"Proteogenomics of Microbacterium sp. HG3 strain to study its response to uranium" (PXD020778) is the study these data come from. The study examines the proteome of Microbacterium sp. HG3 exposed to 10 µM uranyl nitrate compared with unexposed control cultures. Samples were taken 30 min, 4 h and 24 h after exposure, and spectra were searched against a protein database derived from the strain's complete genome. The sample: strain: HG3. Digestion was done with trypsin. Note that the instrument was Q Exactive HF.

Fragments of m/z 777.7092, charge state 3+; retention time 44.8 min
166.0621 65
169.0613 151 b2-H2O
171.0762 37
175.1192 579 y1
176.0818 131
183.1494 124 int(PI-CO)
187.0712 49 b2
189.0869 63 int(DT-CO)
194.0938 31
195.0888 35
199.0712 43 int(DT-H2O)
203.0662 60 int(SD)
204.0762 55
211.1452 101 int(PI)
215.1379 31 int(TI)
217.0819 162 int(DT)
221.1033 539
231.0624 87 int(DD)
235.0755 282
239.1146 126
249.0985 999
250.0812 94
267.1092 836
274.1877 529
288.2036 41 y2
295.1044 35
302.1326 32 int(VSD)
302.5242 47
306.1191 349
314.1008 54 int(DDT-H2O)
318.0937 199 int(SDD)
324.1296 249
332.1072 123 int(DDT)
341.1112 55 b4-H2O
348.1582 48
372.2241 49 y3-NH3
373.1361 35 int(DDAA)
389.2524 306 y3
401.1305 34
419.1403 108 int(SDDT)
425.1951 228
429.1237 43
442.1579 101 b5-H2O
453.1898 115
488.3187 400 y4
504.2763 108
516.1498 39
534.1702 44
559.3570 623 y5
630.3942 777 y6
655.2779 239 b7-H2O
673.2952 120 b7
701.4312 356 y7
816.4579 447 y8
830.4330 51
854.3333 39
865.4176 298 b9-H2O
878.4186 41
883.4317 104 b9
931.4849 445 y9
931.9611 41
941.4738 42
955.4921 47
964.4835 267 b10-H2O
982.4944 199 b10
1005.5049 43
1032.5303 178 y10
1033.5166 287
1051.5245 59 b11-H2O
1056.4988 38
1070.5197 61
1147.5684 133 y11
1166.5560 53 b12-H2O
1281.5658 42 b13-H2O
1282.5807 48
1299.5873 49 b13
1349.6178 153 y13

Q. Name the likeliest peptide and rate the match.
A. EGGDTGRPIVSDDTDDAAAVTIR (prob. 99%)

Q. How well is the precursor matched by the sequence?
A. Theoretical m/z = 777.7068, thus error = +3.1 ppm.

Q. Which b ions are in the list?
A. b2, b7, b9, b10 and b13.